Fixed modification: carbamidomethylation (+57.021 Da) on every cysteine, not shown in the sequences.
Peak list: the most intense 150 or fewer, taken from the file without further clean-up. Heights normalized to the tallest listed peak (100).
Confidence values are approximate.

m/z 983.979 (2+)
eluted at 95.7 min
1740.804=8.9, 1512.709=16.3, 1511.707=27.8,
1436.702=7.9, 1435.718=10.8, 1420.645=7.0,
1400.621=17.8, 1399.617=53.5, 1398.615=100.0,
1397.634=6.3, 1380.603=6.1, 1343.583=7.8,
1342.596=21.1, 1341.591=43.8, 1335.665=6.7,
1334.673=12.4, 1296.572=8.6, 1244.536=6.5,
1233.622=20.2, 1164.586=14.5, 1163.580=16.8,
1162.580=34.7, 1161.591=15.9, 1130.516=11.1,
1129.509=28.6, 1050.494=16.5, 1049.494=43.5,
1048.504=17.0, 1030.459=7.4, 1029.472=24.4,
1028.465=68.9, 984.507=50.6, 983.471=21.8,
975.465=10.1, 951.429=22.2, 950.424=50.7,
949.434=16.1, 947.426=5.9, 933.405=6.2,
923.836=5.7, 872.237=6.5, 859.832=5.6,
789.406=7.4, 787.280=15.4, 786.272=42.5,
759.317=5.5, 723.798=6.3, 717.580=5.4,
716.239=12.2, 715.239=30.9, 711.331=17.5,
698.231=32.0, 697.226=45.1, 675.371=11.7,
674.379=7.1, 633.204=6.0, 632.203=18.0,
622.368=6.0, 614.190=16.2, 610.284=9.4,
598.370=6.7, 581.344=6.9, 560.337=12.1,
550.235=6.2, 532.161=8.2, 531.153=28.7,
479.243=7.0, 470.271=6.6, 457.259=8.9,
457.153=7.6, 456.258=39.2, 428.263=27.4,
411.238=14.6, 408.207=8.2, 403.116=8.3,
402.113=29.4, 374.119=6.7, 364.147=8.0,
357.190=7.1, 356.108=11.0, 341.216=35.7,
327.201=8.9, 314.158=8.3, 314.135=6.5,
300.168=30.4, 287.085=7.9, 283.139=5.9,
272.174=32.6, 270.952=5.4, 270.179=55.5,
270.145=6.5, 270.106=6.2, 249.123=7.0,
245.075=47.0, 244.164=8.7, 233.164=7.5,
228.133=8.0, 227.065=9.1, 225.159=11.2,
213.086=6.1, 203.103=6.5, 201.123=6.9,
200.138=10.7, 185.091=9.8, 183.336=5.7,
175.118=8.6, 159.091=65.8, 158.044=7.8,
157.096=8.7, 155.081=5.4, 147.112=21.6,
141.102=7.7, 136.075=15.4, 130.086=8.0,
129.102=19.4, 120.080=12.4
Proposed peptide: GVLWIGPDTPGYTMASSSK
Reliability: 0.99
PTMs: none; Elemental formula: C88H135N21O28S; Intensity explained: 39%; Backbone bonds with an ion: 13 of 18; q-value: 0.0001; Measured neutral mass: 1965.943 Da; Order taken from the database: G1-V2, P10-Y12
Annotated peaks:
1398.615,y14
1028.465,y10
159.091,Imm-W
270.179,b3
1399.617,y14 M+1
1341.591,y13
456.258,b4
1129.509,y11
1511.707,y15
428.263,a4
1029.472,y10 M+1
147.112,y1
1342.596,y13 M+1
129.102,a2
1400.621,y14 M+2
711.331,y7
1512.709,y15 M+1
136.075,Imm-Y
1130.516,y11 M+1
975.465,p-NH3++
610.284,y6
457.259,b4 M+1
157.096,b2
408.207,y4
130.086,y1-NH3
357.190,int(WIG)
479.243,y5
470.271,int(LWIG)
1244.536,y12
314.135,int(PDT)
270.106,int(GPD)
1380.603,y14-H2O

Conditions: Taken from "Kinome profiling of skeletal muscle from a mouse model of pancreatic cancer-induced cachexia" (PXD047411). Species of origin: Mus musculus. The sample: strain: C57BL/6J; material: quadriceps muscle; extract: multiplexed kinase inhibitor bead enrichment. Proteins were digested with trypsin. Instrument: Q Exactive HF; fragmentation: HCD.